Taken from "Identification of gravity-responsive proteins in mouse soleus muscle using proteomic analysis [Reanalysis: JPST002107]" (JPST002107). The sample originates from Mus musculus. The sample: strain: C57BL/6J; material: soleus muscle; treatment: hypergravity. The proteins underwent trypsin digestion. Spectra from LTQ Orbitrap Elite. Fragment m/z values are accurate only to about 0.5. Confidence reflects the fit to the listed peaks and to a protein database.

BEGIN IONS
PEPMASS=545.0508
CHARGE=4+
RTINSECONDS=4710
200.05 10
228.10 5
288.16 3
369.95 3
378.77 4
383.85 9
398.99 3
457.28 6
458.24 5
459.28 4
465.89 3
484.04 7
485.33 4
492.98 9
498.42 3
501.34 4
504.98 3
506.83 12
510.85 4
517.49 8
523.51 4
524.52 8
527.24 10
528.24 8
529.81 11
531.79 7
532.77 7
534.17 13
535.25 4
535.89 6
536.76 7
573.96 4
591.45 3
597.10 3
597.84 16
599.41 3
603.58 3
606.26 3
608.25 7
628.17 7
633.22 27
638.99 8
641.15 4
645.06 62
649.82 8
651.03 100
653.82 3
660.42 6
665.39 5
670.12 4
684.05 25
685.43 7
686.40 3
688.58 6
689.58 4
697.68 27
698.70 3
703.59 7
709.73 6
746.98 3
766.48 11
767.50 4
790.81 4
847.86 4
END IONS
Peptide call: (cam)-AVEKLSVEALNSLTGEFKGK (possible, 55%); or AVEK(cam)LSVEALNSLTGEFKGK (unlikely, 15%); or AVE(cam)KLSVEALNSLTGEFKGK (unlikely, 10%)
These differ only in where the modification sits.
Taxon: Mus musculus
Measured neutral mass: 2176.174 Da
Peak labels (best match):
651.03	y18+++
697.68	y13++ or b13-H2O++
633.22	y12++
684.05	y19+++
766.48	y7
200.05	a2
492.98	b9++
383.85	y7++ or b7-H2O++
685.43	b6
665.39	y6
228.10	b2
485.33	b4
746.98	y14++
686.40	b6 iso1